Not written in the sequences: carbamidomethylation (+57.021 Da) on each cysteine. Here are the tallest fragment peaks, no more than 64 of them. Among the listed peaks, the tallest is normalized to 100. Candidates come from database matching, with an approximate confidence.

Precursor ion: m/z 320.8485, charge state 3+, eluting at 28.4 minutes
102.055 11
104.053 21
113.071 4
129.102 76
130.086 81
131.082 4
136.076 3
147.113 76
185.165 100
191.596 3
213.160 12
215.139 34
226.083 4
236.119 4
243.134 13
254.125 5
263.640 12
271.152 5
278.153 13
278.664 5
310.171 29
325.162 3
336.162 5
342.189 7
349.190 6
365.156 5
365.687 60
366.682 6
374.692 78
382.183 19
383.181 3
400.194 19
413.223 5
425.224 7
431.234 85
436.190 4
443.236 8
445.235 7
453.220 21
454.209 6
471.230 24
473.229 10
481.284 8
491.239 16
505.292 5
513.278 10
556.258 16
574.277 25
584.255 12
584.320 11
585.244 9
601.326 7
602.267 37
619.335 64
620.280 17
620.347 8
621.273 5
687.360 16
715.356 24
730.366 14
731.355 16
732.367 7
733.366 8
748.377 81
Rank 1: VIENRAMK (99%)
Modified residues: none | Formula: C40H73N13O12S | Precursor error: +1.5 ppm | Intensity explained: 74%
Interpreted peaks:
102.055,immonium E
104.053,immonium M
129.102,y1-H2O
130.086,y1-NH3
147.113,y1
185.165,a2
213.160,b2
215.139,internal IE-CO
243.134,internal IE
271.152,internal NR
278.153,y2
310.171,y5²⁺
342.189,internal NRA
349.190,y3
365.687,y6-H2O²⁺
374.692,y6²⁺
382.183,internal ENR-H2O
400.194,internal ENR
431.234,y7²⁺
471.230,internal ENRA
473.229,internal NRAM
505.292,y4
513.278,internal IENR
619.335,y5
730.366,y6-H2O
731.355,y6-NH3
748.377,y6

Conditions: Taxon: Homo sapiens. Recorded for this sample: material: colorectal tissue, microdissected cells (FFPE); clinical group: normal mucosa. Protease for the digest: trypsin. Ions fragmented via HCD.